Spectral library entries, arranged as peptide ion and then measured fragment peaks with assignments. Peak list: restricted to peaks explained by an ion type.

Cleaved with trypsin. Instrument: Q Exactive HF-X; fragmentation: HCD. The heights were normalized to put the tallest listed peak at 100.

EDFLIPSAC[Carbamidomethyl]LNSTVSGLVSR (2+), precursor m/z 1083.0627
<peaks>
120.083;9 Imm-F
175.122;2 y1
227.177;3 internal LI
233.167;3 internal FL-28
245.079;9 b2
261.163;6 internal FL
262.152;4 y2
263.107;3 internal DF
361.223;3 y3
364.157;2 a3
374.139;9 b3-18
374.251;2 internal FLI
376.191;8 internal DFL
392.150;57 b3
416.165;3 internal PSAC[Carbamidomethyl]
477.241;16 a4
487.224;8 b4-18
489.277;4 internal DFLI
505.236;48 b4
529.254;2 internal PSAC[Carbamidomethyl]L
531.337;2 y5
590.326;8 a5
618.320;12 b5
643.297;2 internal PSAC[Carbamidomethyl]LN
765.397;2 y15-18(2+)
765.897;2 y15-17(2+)
774.406;36 y15(2+)
818.486;3 y8
830.950;6 y16(2+)
905.520;4 y9
1019.566;5 y10
1132.650;4 y11
1292.679;7 y12
1363.710;3 y13
1450.739;4 y14
1547.805;100 y15
1660.889;4 y16
</peaks>
Probability: 99%

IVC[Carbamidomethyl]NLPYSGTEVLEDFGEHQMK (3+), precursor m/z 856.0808
<peaks>
120.083;24 Imm-F
129.104;59 y1-18
130.088;21 y1-17
133.045;22 Imm-C(cam)
136.078;14 Imm-Y
147.115;55 y1
185.167;50 a2
213.163;26 b2
261.128;14 y2-17
373.196;14 b3
388.168;32 internal C[Carbamidomethyl]NL
487.240;23 b4
543.276;11 y4
600.328;21 b5
729.345;14 y6
853.905;14 y15(2+)
876.415;17 y7
974.953;12 y17-18(2+)
983.960;100 y17(2+)
991.438;16 y8
1120.489;19 y9
1332.632;15 y11
</peaks>
Probability: 99%

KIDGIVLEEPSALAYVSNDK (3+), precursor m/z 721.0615
<peaks>
102.057;38 Imm-E
129.104;33 y1-18
136.078;54 Imm-Y
147.115;19 y1
223.111;18 y4-18(2+)
238.122;22 internal PSA-18
256.133;18 internal PSA
262.142;20 y2
376.184;20 y3
527.327;27 b5
562.291;49 y5
582.806;47 y11(2+)
626.395;47 b6
725.356;95 y6
739.481;28 b7
796.394;100 y7
868.525;39 b8
909.479;42 y8
997.567;67 b9
1067.553;21 y10
1164.608;45 y11
1252.697;24 b12
</peaks>
Probability: 99%

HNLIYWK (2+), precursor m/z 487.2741
<peaks>
110.073;79 Imm-H
129.104;57 y1-18
130.088;32 y1-17
136.078;100 Imm-Y
147.115;53 y1
159.094;40 Imm-W
252.112;24 b2
333.196;18 y2
341.223;27 internal NLI
347.184;8 b3-18
365.194;13 b3
478.284;20 b4
496.261;14 y3
641.349;18 b5
722.432;6 y5
836.477;12 y6
</peaks>
Probability: 99%